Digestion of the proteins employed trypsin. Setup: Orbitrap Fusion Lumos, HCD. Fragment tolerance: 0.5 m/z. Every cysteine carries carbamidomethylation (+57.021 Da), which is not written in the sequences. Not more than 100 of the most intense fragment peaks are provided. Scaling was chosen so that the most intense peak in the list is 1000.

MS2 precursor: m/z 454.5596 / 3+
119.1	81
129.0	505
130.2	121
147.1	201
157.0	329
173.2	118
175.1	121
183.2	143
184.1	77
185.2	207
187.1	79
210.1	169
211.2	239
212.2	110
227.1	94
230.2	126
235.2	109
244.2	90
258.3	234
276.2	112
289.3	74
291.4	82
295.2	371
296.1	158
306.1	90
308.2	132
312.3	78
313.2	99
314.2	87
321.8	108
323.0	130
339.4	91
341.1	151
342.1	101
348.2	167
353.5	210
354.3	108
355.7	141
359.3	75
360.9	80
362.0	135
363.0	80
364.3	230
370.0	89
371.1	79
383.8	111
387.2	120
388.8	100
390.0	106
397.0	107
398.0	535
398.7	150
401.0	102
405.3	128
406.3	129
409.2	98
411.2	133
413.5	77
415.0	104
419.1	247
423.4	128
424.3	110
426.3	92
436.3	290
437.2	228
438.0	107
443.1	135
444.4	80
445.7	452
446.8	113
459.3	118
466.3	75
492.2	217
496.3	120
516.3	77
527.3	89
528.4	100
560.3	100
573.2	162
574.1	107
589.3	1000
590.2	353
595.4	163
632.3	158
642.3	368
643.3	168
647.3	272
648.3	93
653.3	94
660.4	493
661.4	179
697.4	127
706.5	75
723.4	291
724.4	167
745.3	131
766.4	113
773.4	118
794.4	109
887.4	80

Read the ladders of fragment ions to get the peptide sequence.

At charge 3+, a precursor m/z of 454.5596 gives a neutral mass of 1360.657 Da.

y series, C-terminal end first, starting from the mass of water plus a proton (19.018):
y1 147.1: +128.1 = K/Q
y2 276.2: +129.1 = E
y3 405.3: +129.1 = E
y4 492.2: +86.9 = S
y5 589.3: +97.1 = P
Delta (MH+ - last y): 772.4 = unidentified residues

b ladder, read from the N-terminal end, beginning with a proton (1.007):
b2 244.2: +243.2 = a mass that would fit D + K/Q, or E + N, or G + W, or R + S
b4 459.3: +215.1 = a mass that would fit K/Q + S, or N + T
b? 573.2: +113.9 = a mass that would fit N, or G + G
b? 660.4: +87.2 = S
b? 773.4: +113.0 = L/I

Combined: <243.2><215.1><113.9>SLPSEE(K/Q). These steps give only the mass of each gap. Read L as L or I.

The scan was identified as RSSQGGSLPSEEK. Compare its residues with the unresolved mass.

243.2: RS, 243.133 by calculation
215.1: SQ, 215.091 by calculation
113.9: GG, 114.043 by calculation
Whole peptide: calculated 1360.658 Da, measured 1360.657.

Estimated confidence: 99%
Fragment assignments:
a1 or y1-H2O	129.0
y1	147.1
b2	244.2
y2	276.2
y5++	295.2
b8++ or y3-H2O	387.2
y3	405.3
b4	459.3
y4	492.2
b6	573.2
y5	589.3
y5 iso1	590.2
b7-H2O	642.3
b7-H2O iso1	643.3
b7	660.4
b7 iso1	661.4
b8	773.4